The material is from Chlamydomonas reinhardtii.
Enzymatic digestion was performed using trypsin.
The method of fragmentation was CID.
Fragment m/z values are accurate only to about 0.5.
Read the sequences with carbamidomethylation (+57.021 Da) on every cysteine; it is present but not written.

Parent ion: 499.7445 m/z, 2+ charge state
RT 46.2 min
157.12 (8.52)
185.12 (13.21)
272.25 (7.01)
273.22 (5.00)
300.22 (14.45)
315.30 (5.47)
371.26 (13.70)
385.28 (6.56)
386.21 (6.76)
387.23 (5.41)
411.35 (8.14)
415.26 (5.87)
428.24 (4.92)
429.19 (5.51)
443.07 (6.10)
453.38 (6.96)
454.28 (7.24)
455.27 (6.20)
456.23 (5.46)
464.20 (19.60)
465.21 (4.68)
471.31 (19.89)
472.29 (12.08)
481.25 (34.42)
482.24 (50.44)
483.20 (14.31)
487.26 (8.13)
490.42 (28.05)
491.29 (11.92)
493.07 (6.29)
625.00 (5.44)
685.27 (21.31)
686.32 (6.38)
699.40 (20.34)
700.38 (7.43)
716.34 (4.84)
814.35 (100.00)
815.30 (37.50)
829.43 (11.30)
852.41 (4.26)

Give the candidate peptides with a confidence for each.
ALEDEFFK [0.99]

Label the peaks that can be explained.
y5 685.27, y6 814.35, y7²⁺ 464.20, b2 185.12, b4 429.19, b7 852.41, b4-H2O 411.35, a2 157.12, y5+i 686.32, y6+i 815.30

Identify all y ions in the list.
y5, y6 and y7.

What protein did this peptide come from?
Dynein, 70 kDa intermediate chain, flagellar outer arm (ODA6, P27766), residues 541 to 548; the same sequence is also encoded elsewhere (other genes: 1).

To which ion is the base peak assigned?
m/z 814.35 is assigned as y6, that is, the last 6 residues (EDEFFK), charge 1+.